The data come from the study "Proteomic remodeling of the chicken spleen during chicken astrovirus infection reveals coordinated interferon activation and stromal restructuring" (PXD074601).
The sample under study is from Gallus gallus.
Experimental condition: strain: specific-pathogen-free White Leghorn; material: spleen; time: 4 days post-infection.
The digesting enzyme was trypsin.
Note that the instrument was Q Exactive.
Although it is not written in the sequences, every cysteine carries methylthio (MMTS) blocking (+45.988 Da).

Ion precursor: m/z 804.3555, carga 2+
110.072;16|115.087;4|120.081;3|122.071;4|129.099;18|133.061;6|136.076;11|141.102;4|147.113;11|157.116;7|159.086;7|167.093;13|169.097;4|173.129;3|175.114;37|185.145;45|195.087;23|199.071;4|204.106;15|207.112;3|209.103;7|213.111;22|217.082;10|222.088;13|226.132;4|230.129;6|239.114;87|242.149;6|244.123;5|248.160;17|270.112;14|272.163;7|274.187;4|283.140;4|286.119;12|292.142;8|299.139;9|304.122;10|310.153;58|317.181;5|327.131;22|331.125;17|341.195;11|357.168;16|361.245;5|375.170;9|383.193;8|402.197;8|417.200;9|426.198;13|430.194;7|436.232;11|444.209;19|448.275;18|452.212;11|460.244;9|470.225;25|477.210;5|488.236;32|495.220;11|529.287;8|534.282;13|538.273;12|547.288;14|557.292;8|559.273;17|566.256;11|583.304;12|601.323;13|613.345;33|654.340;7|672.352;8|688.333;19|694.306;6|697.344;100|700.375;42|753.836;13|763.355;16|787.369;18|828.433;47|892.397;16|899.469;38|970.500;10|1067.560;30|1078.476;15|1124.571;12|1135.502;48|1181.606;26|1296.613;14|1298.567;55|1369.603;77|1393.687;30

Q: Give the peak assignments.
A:
* 110.072 = imm(H)
* 136.076 = imm(Y)
* 239.114 = b2
* 292.142 = b3-H2O
* 310.153 = b3
* 547.288 = y5
* 753.836 = y13²⁺
* 763.355 = y7
* 892.397 = y8
* 1078.476 = y9
* 1135.502 = y10
* 1298.567 = y11
* 1369.603 = y12

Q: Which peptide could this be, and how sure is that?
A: THAYGWESEAATER
Conf.: high
Also possible: none close
Likely interfering peptide: VIPDGGPAAQSPQNVR, charge 2, m/z 803.42; its peaks: y2 274.187, y5 613.345, y6 700.375, y7 828.433, y8 899.469, y9 970.500, y10 1067.560, y12 1181.606, y14 1393.687